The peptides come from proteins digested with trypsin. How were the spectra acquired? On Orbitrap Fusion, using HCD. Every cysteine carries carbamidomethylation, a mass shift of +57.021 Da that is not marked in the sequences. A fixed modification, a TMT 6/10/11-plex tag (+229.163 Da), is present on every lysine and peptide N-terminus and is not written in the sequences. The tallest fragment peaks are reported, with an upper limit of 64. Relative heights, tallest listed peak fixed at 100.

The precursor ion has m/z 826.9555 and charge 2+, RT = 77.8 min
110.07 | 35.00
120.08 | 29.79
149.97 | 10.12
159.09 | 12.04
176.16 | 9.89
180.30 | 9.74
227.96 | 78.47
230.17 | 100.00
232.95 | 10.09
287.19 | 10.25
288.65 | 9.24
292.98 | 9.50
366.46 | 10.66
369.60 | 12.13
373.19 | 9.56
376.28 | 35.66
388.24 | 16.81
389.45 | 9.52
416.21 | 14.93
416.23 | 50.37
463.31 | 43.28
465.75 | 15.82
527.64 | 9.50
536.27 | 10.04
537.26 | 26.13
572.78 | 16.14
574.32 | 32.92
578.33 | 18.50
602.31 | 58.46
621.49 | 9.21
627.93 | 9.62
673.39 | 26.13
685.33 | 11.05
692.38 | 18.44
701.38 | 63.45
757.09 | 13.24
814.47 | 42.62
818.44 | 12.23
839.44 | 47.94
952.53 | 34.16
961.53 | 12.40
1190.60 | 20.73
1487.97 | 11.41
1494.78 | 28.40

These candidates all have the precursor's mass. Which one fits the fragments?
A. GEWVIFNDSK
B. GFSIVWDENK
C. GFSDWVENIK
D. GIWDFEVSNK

A
Totals of matched b and y ions: 13 for A, 2 for B, 2 for C and 4 for D.

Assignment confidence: 99%
Annotated peaks: y1 at 376.28, y2 at 463.31, y3 at 578.33, y4 at 692.38, y5 at 839.44, y6 at 952.53, b1 at 287.19, b2 at 416.23, b3 at 602.31, b4 at 701.38, b5 at 814.47, b6 at 961.53, b8 at 1190.60, a2 at 388.24, a3 at 574.32, a4 at 673.39, precursor-NH3²⁺ at 818.44, imm F at 120.08, imm W at 159.09, tag ion at 230.17